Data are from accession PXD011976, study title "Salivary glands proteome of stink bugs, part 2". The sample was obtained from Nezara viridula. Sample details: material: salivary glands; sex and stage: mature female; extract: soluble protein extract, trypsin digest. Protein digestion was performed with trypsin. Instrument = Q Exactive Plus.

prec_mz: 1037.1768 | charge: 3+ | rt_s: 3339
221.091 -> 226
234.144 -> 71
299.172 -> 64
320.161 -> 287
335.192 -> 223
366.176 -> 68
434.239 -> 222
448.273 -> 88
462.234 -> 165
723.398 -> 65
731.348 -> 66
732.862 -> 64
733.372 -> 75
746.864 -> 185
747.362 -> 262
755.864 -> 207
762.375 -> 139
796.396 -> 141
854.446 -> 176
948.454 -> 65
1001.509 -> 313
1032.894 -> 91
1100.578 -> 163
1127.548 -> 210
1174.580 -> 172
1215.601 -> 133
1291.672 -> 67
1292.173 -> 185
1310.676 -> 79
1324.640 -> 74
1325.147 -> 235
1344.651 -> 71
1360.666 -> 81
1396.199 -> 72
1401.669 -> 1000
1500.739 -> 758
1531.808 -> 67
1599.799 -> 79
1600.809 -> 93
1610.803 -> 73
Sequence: YGVAAGDKPGPNPANTVVGEDVFMQFITSK [near certain, 99%]
Theoretical neutral mass: 3108.5226 Da | Error: -4.5 ppm | Bonds covered: 17 of 29 | Protein: Eukaryotic translation initiation factor 3 subunit G (NEZAVI_LOCUS10657, A0A9P0HGR2) | Location: 74-103 | Protein's organism: Nezara viridula | Precursor neutral mass: 3108.509 Da
Fragment assignments: b2 = 221.091 | y2 = 234.144 | GVAA internal = 299.172 | b3 = 320.161 | y3 = 335.192 | PGPN internal = 366.176 | a5 = 434.239 | y4 = 448.273 | b5 = 462.234 | y6 = 723.398 | b16-H2O^2 = 746.864 | b16-NH3^2 = 747.362 | b16^2 = 755.864 | b8 = 762.375 | b17-H2O^2 = 796.396 | y7 = 854.446 | y8 = 1001.509 | y9 = 1100.578 | b12 = 1127.548 | y22^2 = 1174.580 | y10 = 1215.601 | y25^2 = 1324.640 | y11 = 1344.651 | y12 = 1401.669 | y13 = 1500.739 | y14 = 1599.799 | y14 iso1 = 1600.809